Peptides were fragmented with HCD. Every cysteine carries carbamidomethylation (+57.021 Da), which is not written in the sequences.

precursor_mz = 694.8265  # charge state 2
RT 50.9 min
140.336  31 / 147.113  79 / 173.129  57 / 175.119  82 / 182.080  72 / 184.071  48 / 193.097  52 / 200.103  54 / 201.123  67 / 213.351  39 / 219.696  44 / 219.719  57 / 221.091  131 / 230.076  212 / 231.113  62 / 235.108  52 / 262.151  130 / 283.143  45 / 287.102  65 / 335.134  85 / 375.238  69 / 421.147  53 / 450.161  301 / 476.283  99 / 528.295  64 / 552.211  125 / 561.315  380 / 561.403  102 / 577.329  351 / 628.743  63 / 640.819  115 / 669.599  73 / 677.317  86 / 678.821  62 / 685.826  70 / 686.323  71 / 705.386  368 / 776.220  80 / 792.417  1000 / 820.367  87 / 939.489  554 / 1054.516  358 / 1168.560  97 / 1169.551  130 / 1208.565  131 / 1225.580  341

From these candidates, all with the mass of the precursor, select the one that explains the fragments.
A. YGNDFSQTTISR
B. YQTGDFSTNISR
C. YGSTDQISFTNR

Pick A, YGNDFSQTTISR. Matched fragment ions of the b and y series: 14 for A, 4 for B and 4 for C.

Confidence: confident, 99%
Peak annotations: internal IS-CO 173.129; y1 175.119; a2 193.097; internal IS 201.123; b2 221.091; internal ND 230.076; internal FS 235.108; y2 262.151; b3 335.134; y3 375.238; b4 450.161; y4 476.283; y5 577.329; p-H2O^2 685.826; p-H2O^2 M+1 686.323; y6 705.386; y7 792.417; y8 939.489; y9 1054.516; y10 1168.560; y11 1225.580